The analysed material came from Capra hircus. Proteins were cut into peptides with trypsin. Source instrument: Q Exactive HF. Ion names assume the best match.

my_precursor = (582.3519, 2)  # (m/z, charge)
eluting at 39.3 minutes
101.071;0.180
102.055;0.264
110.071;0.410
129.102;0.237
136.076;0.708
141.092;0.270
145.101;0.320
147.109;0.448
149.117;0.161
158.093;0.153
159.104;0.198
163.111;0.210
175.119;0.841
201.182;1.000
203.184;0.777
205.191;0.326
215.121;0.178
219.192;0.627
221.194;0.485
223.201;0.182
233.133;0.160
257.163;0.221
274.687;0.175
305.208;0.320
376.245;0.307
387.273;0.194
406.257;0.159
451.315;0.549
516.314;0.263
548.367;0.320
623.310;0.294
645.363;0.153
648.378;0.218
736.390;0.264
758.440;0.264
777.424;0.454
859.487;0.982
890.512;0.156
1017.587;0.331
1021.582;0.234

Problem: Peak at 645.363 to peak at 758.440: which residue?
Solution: Spacing 113.077 -> leucine or isoleucine (L/I), residue mass 113.084.

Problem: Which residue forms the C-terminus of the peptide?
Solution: Arginine, symbol R.

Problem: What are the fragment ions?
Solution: {"y1": 175.119, "y3": 387.273, "y4": 516.314, "y5": 645.363, "y6": 758.440, "b1": 406.257, "b3": 648.378, "b4": 777.424, "b5": 890.512, "y1-NH3": 158.093, "y2-NH3": 257.163, "immonium E": 102.055}

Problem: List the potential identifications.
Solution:
1. (itraq8)-TLEEIVR [0.99]